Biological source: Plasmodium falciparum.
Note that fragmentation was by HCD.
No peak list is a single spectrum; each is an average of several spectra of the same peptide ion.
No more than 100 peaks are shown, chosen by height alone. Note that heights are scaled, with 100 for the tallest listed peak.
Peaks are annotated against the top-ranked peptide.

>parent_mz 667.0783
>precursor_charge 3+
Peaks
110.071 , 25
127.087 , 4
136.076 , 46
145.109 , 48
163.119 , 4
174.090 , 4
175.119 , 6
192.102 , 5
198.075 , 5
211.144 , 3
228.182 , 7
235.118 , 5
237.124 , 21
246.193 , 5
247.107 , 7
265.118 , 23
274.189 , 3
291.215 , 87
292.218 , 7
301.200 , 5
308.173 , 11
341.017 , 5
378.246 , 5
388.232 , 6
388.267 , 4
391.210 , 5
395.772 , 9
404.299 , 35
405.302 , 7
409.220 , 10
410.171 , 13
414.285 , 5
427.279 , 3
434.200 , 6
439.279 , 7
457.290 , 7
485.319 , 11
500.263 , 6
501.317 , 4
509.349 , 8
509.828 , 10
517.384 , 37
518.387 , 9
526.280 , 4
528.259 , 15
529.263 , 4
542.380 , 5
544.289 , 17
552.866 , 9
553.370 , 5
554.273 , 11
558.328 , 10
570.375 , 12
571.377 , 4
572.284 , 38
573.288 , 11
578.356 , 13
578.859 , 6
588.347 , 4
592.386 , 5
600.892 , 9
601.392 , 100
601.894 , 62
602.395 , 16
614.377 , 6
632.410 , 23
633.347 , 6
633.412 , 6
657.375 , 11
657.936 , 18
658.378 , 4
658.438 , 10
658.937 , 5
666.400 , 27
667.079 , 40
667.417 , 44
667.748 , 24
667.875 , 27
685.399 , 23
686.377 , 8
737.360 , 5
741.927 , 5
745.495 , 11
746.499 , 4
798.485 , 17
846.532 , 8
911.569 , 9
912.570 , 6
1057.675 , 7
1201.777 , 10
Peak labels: 291.215 -> y1 +K[iTRAQ4plex], 404.299 -> y2 +I, 517.384 -> y3 +I, 632.410 -> y4 +D, 745.495 -> y5 +I, 509.349 -> y6++ +K[iTRAQ4plex], 552.866 -> y7++ +S, 1201.777 -> y8 +P, 601.392 -> y8++, 657.936 -> y9++ +I, 846.532 -> y12++ +TYL, 308.173 -> b1 +[iTRAQ4plex]-Y, 409.220 -> b2 +T, 572.284 -> b3 +Y, 741.927 -> b10++, 274.189 -> y1-NH3, 592.386 -> y8-H2O++, 391.210 -> b2-H2O, 554.273 -> b3-H2O, 544.289 -> a3, 667.079 -> precursor+++, 211.144 -> internal IP, 237.124 -> internal TY-CO, 247.107 -> internal TY-H2O, 265.118 -> internal TY, 439.279 -> internal PSK[iTRAQ4plex]-H2O, 457.290 -> internal PSK[iTRAQ4plex], 501.317 -> internal K[iTRAQ4plex]ID, 570.375 -> internal IPSK[iTRAQ4plex], 588.347 -> internal SK[iTRAQ4plex]ID, 685.399 -> internal PSK[iTRAQ4plex]ID, 798.485 -> internal PSK[iTRAQ4plex]IDI, 136.076 -> imm. Y, 145.109 -> intact tag, 292.218 -> y1 M+1, 405.302 -> y2 M+1, 518.387 -> y3 M+1, 553.370 -> y7++ M+1, 571.377 -> internal IPSK[iTRAQ4plex] M+1, 573.288 -> b3 M+1, 601.894 -> y8++ M+1, 602.395 -> y8++ M+2, 633.412 -> y4 M+1, 658.438 -> y9++ M+1, 658.937 -> y9++ M+2, 667.417 -> precursor+++ M+1, 667.748 -> precursor+++ M+2, 746.499 -> y5 M+1
Interpretation: [iTRAQ4plex]-YTYLIPSK[iTRAQ4plex]IDIIK[iTRAQ4plex], 99%
Intensity explained: 73%
Bond coverage: 12 of 12
Order taken from the database: none